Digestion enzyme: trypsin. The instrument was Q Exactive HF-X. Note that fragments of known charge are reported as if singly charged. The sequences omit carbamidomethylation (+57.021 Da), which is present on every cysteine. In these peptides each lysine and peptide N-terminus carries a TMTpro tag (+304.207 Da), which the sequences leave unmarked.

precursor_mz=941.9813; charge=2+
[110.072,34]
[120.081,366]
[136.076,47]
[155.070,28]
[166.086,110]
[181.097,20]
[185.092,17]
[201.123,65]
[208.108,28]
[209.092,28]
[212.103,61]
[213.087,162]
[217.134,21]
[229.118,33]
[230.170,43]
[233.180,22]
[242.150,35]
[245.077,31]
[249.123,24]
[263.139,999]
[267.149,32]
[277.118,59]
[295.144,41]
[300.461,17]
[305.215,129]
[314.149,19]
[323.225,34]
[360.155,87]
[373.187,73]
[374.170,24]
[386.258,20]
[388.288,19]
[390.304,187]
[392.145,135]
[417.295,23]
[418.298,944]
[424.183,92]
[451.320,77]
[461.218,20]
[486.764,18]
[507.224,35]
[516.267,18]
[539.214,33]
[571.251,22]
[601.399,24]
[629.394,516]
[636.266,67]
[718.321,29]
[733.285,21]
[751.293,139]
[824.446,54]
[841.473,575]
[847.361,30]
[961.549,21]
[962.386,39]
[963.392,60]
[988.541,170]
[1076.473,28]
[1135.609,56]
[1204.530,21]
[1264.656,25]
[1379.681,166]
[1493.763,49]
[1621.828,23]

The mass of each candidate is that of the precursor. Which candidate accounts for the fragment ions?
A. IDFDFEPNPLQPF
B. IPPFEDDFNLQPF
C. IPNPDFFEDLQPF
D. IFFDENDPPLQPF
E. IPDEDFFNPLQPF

Candidate C: IPNPDFFEDLQPF.

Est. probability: 99%
Annotated peaks:
166.09  y(1)
263.14  y(2)
418.30  b(1)
629.39  b(3)
841.47  b(5)
988.54  b(6)
1135.61  b(7)
1264.66  b(8)
1379.68  b(9)
373.19  y(3)-H2O
374.17  y(3)-NH3
824.45  b(5)-NH3
390.30  a(1)
601.40  a(3)
185.09  internal-PD-CO
201.12  internal-DL-CO
212.10  internal-PN
213.09  internal-PD
229.12  internal-DL
242.15  internal-LQ
245.08  internal-ED
249.12  internal-FE-CO
267.15  internal-FF-CO
277.12  internal-FE
295.14  internal-FF
360.16  internal-PDF
392.15  internal-FED
424.18  internal-FFE
507.22  internal-PDFF
539.21  internal-DFFE
571.25  internal-PNPDF
636.27  internal-PDFFE
718.32  internal-PNPDFF
751.29  internal-PDFFED
120.08  immonium F
305.22  intact tag